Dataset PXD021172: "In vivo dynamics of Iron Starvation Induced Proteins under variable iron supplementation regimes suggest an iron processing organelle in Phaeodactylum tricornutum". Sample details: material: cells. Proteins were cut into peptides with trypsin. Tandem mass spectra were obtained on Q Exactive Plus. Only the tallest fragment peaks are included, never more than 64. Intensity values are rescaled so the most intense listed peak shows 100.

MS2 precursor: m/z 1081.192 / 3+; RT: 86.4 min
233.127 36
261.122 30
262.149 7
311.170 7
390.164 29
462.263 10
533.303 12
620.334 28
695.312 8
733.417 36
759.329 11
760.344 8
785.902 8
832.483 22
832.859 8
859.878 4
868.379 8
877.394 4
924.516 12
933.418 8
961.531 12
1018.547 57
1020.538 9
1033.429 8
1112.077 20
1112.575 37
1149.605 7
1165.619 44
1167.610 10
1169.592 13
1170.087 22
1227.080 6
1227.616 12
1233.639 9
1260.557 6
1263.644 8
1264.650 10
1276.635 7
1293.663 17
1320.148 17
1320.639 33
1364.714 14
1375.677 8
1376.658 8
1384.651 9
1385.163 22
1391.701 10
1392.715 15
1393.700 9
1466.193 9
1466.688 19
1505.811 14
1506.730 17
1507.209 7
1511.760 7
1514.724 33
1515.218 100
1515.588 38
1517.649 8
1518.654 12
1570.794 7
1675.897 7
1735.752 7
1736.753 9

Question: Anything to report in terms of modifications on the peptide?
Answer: Negative.

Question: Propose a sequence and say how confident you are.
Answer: NVPYEWDDARLNQEFAQFGEVLSATVSR (high, 99%)

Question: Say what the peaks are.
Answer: 262.15 -> y2, 462.26 -> y4, 533.30 -> y5, 620.33 -> y6, 733.42 -> y7, 832.48 -> y8, 961.53 -> y9, 1018.55 -> y10, 1165.62 -> y11, 1293.66 -> y12, 1364.71 -> y13, 1511.76 -> y14, 1112.08 -> y20 2+, 1169.59 -> y21 2+, 1320.15 -> y23 2+, 1384.65 -> y24 2+, 1466.19 -> y25 2+, 1514.72 -> y26 2+, 311.17 -> b3, 1276.64 -> y12-NH3, 1375.68 -> y24-H2O 2+, 390.16 -> int. PYE, 1112.58 -> y20 2+ M+1, 1170.09 -> y21 2+ M+1, 1320.64 -> y23 2+ M+1, 1385.16 -> y24 2+ M+1, 1466.69 -> y25 2+ M+1, 1515.22 -> y26 2+ M+1

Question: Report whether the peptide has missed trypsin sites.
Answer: 1; cleavage was missed after R10.